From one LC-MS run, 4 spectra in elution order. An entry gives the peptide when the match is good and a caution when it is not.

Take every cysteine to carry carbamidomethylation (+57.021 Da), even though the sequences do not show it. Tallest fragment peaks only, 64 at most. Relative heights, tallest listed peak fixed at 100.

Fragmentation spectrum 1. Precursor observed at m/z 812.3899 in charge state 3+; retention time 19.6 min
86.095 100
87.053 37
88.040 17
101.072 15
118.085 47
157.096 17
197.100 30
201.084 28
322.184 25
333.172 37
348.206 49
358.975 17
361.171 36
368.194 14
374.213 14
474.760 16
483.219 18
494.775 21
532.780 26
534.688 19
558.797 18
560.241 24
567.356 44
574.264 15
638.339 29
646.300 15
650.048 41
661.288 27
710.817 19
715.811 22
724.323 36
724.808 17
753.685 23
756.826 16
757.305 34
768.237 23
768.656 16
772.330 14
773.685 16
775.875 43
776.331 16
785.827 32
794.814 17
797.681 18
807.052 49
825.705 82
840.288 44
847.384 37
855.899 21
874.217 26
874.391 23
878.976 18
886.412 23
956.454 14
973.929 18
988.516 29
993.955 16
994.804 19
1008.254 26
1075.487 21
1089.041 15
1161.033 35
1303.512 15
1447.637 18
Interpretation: AEKGPMMEMNSIQPVKETTTNV (good)
Calculated monoisotopic mass: 2434.1542 Da
Bonds covered: 7 of 21
Annotated peaks:
86.095 imm. L/I
118.085 y1
333.172 y3
724.323 b13^2+
988.516 y9
201.084 b2
560.241 b10^2+
874.391 b8
715.811 b13-NH3^2+
494.775 y9^2+
1447.637 b13
558.797 y10^2+
646.300 y6-H2O
101.072 imm. Q
368.194 b4-H2O

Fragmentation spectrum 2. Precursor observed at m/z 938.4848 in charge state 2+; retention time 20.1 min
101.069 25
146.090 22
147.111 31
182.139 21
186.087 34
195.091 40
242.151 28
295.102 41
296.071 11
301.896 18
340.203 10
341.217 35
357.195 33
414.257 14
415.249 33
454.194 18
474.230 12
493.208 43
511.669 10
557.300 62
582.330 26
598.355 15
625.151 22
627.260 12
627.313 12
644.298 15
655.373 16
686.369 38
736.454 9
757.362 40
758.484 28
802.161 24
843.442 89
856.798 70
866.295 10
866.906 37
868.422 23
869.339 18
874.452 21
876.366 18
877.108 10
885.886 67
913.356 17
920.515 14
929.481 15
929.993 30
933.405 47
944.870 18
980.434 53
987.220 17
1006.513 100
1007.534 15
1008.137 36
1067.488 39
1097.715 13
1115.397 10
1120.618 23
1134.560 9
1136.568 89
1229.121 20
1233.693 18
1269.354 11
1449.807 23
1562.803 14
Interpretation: ANQCAVLIYTSGTVGPPK (firm)
Calculated monoisotopic mass: 1874.9560 Da
Bonds covered: 10 of 17
Protein's organism: Equus caballus
Annotated peaks:
1006.513 y10
843.442 y9
757.362 b7
341.217 y3
186.087 b2
147.111 y1
101.069 imm. Q
655.373 y7
929.481 p-H2O^2+
598.355 y6
1562.803 y15
627.260 b6-NH3
1134.560 b10

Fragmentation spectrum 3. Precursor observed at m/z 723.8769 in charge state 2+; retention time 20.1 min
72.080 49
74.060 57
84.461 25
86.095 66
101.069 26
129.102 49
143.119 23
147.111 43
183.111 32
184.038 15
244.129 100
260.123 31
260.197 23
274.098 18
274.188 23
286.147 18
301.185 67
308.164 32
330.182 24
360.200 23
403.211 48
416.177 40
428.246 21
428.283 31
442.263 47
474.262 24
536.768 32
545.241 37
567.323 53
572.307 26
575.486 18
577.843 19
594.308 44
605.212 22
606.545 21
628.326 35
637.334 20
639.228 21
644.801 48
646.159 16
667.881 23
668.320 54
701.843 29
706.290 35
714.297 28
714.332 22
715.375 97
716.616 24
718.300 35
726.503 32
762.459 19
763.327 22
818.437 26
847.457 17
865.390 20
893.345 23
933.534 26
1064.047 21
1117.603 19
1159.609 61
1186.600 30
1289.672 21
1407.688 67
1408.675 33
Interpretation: no reliable match

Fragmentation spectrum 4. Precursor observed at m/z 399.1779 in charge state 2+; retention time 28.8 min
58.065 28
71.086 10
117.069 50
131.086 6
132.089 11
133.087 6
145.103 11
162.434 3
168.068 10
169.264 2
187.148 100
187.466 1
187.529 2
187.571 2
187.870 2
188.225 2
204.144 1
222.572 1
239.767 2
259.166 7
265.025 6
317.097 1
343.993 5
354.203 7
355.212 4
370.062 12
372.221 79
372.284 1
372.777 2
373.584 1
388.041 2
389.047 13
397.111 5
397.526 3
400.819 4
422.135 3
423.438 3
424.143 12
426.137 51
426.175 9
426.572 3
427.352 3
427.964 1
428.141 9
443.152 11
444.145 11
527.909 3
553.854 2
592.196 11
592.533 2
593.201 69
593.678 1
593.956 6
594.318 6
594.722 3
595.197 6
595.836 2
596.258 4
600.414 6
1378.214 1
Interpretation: unidentified

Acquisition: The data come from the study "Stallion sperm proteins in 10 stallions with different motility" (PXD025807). Sampled organism(s): Equus caballus. The sample: material: spermatozoa; method: reversed-phase UHPLC, positive ESI, Q-TOF, auto MS/MS, label-free. Protein digestion was performed with trypsin. The data were collected using CID fragmentation.